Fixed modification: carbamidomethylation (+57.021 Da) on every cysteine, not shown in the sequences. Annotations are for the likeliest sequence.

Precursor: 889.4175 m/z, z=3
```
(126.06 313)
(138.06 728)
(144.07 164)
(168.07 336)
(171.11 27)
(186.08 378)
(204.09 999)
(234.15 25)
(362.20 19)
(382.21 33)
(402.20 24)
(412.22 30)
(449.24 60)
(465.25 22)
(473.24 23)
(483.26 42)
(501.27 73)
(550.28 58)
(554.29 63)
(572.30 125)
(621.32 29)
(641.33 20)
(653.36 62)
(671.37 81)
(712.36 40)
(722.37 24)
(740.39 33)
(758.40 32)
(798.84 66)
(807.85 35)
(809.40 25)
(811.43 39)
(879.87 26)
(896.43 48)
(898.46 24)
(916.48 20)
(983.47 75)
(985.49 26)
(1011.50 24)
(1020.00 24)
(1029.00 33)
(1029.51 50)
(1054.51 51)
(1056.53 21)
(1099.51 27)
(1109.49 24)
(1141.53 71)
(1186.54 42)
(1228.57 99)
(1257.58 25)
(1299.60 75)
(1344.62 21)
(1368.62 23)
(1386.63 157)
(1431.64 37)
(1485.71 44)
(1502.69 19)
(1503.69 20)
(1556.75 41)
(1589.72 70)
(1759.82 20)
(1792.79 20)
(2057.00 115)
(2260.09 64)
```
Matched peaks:
- 138.06: HexNAc fragment
- 144.07: HexNAc fragment
- 168.07: HexNAc-2H2O
- 171.11: b(2)
- 186.08: HexNAc-H2O
- 204.09: HexNAc
- 234.15: y(2)
- 362.20: y(3)
- 412.22: b(5)-H2O
- 449.24: y(4)
- 483.26: b(6)-H2O
- 501.27: b(6)
- 550.28: y(5)
- 554.29: b(7)-H2O
- 572.30: b(7)
- 621.32: y(6)
- 653.36: b(8)-H2O
- 671.37: b(8)
- 722.37: y(7)
- 740.39: b(9)-H2O
- 758.40: b(9)
- 809.40: y(8)
- 811.43: b(10)-H2O
- 896.43: y(9)
- 898.46: b(11)-H2O
- 916.48: b(11)
- 983.47: y(10)
- 1029.00: Y0^2+
- 1029.51: Y0^2+ isotope
- 1054.51: y(11)
- 1056.53: b(13)-H2O
- 1141.53: y(12)
- 1228.57: y(13)
- 1299.60: y(14)
- 1368.62: y(15)-H2O
- 1386.63: y(15)
- 1485.71: y(16)
- 1556.75: y(17)
- 2057.00: Y0
- 2260.09: Y1
Top candidate: AVATSAAVSASSASSSTATSQSK, carrying O-linked sugar of composition HexNAc3 (+609.238 Da) at an undetermined site (prob. 0.90)
Measured neutral mass: 2665.231 Da

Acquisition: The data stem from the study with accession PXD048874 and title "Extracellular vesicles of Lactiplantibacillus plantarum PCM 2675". Proteins carried in extracellular vesicles of the probiotic Lactiplantibacillus plantarum PCM 2675 were identified by shotgun proteomics. Vesicles were isolated from cells grown on MRS agar, and two biological replicates were analysed; there is no comparison group in this dataset. Conditions of this sample: organism: Lactiplantibacillus plantarum; strain: PCM 2675; material: extracellular vesicles; medium: MRS agar. Enzyme used for proteolysis: trypsin. Instrument of acquisition: Q Exactive HF.